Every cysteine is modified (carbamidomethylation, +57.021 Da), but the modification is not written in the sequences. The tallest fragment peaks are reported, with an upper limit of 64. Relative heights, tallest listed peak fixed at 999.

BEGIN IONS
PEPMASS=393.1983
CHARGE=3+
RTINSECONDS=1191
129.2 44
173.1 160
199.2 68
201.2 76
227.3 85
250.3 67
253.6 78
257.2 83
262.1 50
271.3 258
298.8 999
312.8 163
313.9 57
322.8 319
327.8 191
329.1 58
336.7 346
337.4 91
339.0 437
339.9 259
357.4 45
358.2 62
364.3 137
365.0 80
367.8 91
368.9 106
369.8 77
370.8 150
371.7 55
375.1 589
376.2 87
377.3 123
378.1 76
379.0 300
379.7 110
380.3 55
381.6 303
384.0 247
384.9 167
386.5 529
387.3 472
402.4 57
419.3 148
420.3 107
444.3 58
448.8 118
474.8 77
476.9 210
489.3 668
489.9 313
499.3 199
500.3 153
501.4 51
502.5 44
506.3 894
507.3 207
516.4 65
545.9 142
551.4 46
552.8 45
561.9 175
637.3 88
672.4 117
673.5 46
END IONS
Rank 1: SLRSPMMNNK
Match probability: 0.99
Modified residues: none
Molecular formula: C47H84N16O15S2
Calculated mass: 1176.5743 Da
Share of listed intensity explained: 36%
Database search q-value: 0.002
Residues whose order the peaks leave open: R3-S4
Peak annotations:
  129.2 y1-H2O
  173.1 a2
  201.2 b2
  253.6 y4++
  271.3 b5++
  327.8 b6-H2O++
  336.7 b6++
  367.8 y6++
  375.1 y3
  376.2 y3 isotope
  444.3 b4
  489.3 y8++
  506.3 y4
  507.3 y4 isotope
  516.4 b9++
  545.9 y9++
  637.3 y5
  672.4 b6
  673.5 b6 isotope

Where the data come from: Recorded for this sample: run type: standard; material: synthetic tryptic peptide pool. The measurements used Orbitrap Fusion ETD as the mass spectrometer and CID for fragmentation. Fragment m/z values are accurate only to about 0.5. Sample: chemically synthesised peptides.